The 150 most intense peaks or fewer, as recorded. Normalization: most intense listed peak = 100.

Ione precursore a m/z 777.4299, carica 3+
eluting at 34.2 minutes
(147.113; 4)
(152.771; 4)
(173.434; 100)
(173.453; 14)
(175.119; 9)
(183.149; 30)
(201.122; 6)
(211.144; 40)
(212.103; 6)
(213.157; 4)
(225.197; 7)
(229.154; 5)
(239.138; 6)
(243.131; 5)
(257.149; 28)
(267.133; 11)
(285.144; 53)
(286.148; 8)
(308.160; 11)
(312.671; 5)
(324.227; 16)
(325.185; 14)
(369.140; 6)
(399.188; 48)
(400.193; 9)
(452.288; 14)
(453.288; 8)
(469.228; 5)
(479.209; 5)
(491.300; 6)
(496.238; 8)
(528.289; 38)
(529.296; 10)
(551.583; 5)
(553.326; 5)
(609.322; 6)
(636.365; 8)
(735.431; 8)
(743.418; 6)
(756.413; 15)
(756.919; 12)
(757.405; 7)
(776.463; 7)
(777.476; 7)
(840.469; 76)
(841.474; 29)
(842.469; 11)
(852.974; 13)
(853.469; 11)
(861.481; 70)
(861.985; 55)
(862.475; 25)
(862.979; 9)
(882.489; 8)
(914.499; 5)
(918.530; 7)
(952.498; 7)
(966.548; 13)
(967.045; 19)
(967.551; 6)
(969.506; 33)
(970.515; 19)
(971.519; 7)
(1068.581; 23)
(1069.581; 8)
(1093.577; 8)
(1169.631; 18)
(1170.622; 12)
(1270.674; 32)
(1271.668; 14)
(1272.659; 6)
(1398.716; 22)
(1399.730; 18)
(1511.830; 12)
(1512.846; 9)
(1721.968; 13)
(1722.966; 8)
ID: [Acetyl]-IENPLPLLQTTVEPSKPQQR (0.85); or something unlisted (0.15)
Formula: C103H172N28O33
Calculated monoisotopic mass: 2329.2642 Da
Error: +1.6 ppm
Matched intensity: 71%
Bonds covered: 13 of 19
Source protein: Tetracycline resistance protein Tn5397 (tetM, Q188V1)
Position in protein: 339-358
Organism: Clostridioides difficile
Measured neutral mass: 2329.268 Da
Marked peaks:
175.119: y1
183.149: int(PL-CO)
201.122: int(TV)
211.144: int(PL)
212.103: int(NP)
257.149: a2
267.133: b2-H2O
285.144: b2
286.148: b2 13C
324.227: int(LPL)
325.185: int(NPL)
399.188: b3
400.193: b3 13C
452.288: int(PLLQ)
453.288: int(PLLQ) 13C
479.209: b4-NH3
496.238: b4
528.289: y4
529.296: y4 13C
609.322: b5
743.418: y6
756.413: y13 2+
756.919: y13 2+ 13C
840.469: y7
841.474: y7 13C
852.974: y15-NH3 2+
853.469: y15-NH3 2+ 13C
861.481: y15 2+
861.985: y15 2+ 13C
966.548: y17 2+
967.045: y17 2+ 13C
967.551: y17 2+ 13C2
969.506: y8
970.515: y8 13C
971.519: y8 13C2
1068.581: y9
1069.581: y9 13C
1169.631: y10
1270.674: y11
1271.668: y11 13C
1511.830: y13
1512.846: y13 13C
1721.968: y15
1722.966: y15 13C

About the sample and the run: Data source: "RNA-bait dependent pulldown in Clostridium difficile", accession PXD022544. Organism(s): Clostridioides difficile 630. Sample details: strain: 630; material: cell lysate; extract: RNA-bait pull-down eluate (streptavidin beads). Proteins were subjected to digestion with trypsin. Instrument: Orbitrap Fusion (fragmentation by HCD).